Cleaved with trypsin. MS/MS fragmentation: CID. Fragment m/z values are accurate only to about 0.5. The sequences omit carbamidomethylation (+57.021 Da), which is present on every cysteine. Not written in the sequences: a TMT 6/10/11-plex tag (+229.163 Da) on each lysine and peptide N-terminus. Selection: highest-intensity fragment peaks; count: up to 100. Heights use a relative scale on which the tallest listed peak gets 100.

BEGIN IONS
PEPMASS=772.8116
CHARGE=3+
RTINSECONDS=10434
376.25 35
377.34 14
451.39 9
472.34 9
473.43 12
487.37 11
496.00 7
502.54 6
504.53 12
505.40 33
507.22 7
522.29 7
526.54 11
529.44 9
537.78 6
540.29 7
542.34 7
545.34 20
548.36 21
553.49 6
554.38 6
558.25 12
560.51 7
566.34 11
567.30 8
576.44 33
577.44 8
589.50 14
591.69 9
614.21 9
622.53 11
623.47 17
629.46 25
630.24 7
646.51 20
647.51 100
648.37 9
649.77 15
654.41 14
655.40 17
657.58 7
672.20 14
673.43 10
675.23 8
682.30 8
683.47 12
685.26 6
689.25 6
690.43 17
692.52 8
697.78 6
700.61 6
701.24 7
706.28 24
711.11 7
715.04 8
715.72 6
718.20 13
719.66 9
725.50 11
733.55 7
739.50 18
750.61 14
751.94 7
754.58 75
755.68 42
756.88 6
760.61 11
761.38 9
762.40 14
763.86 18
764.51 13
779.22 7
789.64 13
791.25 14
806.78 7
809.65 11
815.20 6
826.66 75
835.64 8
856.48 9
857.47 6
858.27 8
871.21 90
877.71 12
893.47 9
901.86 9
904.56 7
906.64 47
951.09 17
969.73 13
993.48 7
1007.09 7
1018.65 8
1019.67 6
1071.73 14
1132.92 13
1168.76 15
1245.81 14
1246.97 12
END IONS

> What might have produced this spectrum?
LTFLSLLDLPLTIAAEK
Confidence in the match: 0.99
Lower-ranked matches: none

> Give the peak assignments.
mz,ion
376.25,y1
487.37,y2-H2O
505.40,y2
576.44,y3
577.44,y3 isotope
623.47,b9 2+
629.46,y4-H2O
647.51,y4
648.37,y4 isotope
672.20,b10 2+
719.66,b11-H2O 2+
754.58,y12-H2O 2+
760.61,y5
763.86,y12 2+
779.22,b12 2+
826.66,b13-H2O 2+
835.64,b13 2+
871.21,b14 2+
904.56,b6
906.64,b15 2+
1071.73,y8
1245.81,b9
1246.97,b9 isotope

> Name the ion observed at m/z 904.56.
That peak, m/z 904.56, is b6: the first 6 residues (LTFLSL), charge 1+.